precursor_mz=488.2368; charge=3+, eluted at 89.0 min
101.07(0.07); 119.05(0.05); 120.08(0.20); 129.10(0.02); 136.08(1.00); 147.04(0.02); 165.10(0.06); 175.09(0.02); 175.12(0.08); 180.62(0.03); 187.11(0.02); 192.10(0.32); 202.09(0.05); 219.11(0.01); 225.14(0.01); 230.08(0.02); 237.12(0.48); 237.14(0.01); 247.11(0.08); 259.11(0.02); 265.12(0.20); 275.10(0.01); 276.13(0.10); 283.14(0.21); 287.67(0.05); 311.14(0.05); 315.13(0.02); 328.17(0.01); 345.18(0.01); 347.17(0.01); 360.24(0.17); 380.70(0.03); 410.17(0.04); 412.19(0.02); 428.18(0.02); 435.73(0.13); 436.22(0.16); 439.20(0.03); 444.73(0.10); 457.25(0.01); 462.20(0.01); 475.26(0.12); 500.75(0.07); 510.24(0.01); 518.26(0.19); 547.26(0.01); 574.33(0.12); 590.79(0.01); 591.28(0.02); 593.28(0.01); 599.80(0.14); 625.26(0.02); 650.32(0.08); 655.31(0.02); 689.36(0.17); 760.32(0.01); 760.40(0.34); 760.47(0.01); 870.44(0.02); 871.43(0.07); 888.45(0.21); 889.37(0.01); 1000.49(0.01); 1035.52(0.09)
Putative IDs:
1. YTYFQADVDGKR, probability 99%
Calculated monoisotopic mass: 1461.6888 Da | Precursor error: -0.2 ppm | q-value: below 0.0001 | Taxon: Drosophila melanogaster | Neutral mass: 1461.689 Da | Order not fixed by the main ion series: G10-K11
Peak identities: 101.07: Imm-Q; 120.08: Imm-F; 136.08: Imm-Y; 175.12: y1; 180.62: y3^2; 237.12: a2; 247.11: b2-H2O; 265.12: b2; 276.13: internal-FQ; 283.14: internal-YF-CO; 287.67: y5^2; 311.14: internal-YF; 315.13: internal-QAD; 345.18: y6^2; 347.17: internal-FQA; 360.24: y3; 380.70: y7^2; 410.17: b3-H2O; 412.19: internal-TYF; 428.18: b3; 435.73: y8-H2O^2; 436.22: y8-NH3^2; 439.20: internal-YFQ; 444.73: y8^2; 457.25: y4-H2O; 462.20: internal-FQAD; 475.26: y4; 510.24: internal-YFQA; 518.26: y9^2; 574.33: y5; 590.79: y10-H2O^2; 591.28: y10-NH3^2; 599.80: y10^2; 650.32: y11^2; 689.36: y6; 760.40: y7; 870.44: y8-H2O; 871.43: y8-NH3; 888.45: y8; 889.37: b7; 1035.52: y9

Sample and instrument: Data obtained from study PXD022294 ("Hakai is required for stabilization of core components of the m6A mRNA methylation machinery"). Sample: Drosophila melanogaster. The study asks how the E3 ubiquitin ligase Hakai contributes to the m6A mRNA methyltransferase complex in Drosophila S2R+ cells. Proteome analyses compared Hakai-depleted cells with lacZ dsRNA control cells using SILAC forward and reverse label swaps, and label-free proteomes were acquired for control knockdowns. Sample details: strain: S2R+; material: cells; genotype: control knockdown (lacZ dsRNA). Peptides were produced with trypsin as the protease. Tandem mass spectra were obtained on Q Exactive Plus by means of HCD fragmentation.